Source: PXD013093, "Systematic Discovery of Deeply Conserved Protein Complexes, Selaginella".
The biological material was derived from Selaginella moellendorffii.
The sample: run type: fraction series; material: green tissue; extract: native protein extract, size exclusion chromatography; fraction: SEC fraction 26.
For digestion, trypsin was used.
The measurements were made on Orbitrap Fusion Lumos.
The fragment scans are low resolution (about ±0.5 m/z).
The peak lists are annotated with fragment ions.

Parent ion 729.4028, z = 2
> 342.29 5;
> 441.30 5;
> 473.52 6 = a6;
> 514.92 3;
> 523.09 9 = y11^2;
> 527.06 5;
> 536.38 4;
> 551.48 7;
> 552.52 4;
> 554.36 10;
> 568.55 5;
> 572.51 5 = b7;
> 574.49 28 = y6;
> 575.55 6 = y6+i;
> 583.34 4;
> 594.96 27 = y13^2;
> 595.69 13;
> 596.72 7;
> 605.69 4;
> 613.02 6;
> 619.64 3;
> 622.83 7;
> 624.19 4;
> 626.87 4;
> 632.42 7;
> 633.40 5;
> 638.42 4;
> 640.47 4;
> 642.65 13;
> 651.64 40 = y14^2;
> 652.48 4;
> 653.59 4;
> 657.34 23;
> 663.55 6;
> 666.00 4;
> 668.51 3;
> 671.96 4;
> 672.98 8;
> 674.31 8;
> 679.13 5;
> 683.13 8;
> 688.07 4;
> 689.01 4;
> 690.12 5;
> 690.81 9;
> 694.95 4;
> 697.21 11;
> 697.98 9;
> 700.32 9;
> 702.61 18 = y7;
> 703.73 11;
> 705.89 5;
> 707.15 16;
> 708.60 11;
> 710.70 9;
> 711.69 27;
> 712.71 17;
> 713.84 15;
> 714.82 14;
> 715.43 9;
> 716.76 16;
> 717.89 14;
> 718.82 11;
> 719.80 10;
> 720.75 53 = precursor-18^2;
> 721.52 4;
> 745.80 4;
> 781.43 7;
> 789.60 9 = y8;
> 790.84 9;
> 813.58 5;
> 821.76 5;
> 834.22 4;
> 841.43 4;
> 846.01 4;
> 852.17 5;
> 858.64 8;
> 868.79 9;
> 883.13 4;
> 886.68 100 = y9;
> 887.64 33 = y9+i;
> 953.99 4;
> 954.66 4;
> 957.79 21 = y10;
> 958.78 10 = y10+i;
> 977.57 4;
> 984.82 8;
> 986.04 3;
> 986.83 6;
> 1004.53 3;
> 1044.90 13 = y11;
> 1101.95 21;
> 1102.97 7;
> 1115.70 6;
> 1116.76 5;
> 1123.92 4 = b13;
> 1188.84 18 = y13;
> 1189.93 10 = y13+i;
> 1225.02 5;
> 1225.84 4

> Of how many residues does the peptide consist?
It contains 16 residues.

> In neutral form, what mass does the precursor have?
1456.791 Da; that is (m/z − 1.00728) times 2.

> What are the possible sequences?
- GVISGSAPSKPAATSK | 0.99